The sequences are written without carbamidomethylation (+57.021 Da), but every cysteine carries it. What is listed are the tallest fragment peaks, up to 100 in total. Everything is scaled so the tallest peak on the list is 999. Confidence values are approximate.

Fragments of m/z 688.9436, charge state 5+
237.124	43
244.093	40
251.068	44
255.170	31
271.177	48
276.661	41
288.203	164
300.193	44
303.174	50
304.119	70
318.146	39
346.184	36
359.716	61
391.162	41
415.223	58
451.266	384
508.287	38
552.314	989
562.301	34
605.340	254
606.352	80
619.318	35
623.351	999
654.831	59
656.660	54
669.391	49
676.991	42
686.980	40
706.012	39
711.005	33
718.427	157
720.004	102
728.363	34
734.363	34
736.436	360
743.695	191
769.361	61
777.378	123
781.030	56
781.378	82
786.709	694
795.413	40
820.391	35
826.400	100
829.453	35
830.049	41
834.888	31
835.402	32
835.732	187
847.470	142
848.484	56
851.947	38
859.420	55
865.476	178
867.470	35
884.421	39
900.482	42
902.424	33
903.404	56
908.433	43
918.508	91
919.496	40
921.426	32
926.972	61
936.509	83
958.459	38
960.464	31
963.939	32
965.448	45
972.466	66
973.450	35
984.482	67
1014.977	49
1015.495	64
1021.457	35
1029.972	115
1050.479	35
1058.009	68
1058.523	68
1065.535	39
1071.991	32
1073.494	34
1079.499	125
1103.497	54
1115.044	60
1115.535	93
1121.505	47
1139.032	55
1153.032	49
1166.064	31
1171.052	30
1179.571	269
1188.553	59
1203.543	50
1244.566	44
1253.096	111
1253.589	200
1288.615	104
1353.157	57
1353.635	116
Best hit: SLVDQNSIDKHAFFLHDFNEFAELATYIR (confidence 99%)
Modifications: none
Molecular formula: C158H230N40O47
Calculated monoisotopic mass: 3439.6837 Da
Error: -0.6 ppm
Matched intensity: 68%
Neutral mass: 3439.682 Da
Order taken from the database: S1-V3, Q5-D9, K10-H11, F14-H16, I28-R29
Assignments: 244.093 -> int DQ, 271.177 -> y2-NH3, 276.661 -> y4 2+, 288.203 -> y2, 300.193 -> b3, 303.174 -> y5-H2O 2+, 359.716 -> y6-H2O 2+, 391.162 -> int FNE, 415.223 -> b4, 451.266 -> y3, 552.314 -> y4, 605.340 -> y5-H2O, 619.318 -> b11 2+, 623.351 -> y5, 654.831 -> b12 2+, 656.660 -> b17 3+, 718.427 -> y6-H2O, 728.363 -> b13 2+, 736.436 -> y6, 743.695 -> b19 3+, 786.709 -> b20 3+, 835.732 -> b21 3+, 847.470 -> y7-H2O, 859.420 -> b22 3+, 865.476 -> y7, 902.424 -> b23 3+, 918.508 -> y8-H2O, 919.496 -> y8-NH3, 926.972 -> b16 2+, 936.509 -> y8, 972.466 -> b9, 984.482 -> b17 2+, 1058.009 -> b18 2+, 1058.523 -> y17-NH3 2+, 1115.044 -> b19 2+, 1179.571 -> b20 2+, 1253.096 -> b21 2+, 1253.589 -> b21 2+ M+1, 1288.615 -> b22 2+

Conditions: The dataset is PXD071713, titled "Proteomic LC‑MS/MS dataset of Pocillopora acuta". The sample originates from Pocillopora acuta. Cleaved with trypsin. Acquired on Q Exactive HF with HCD.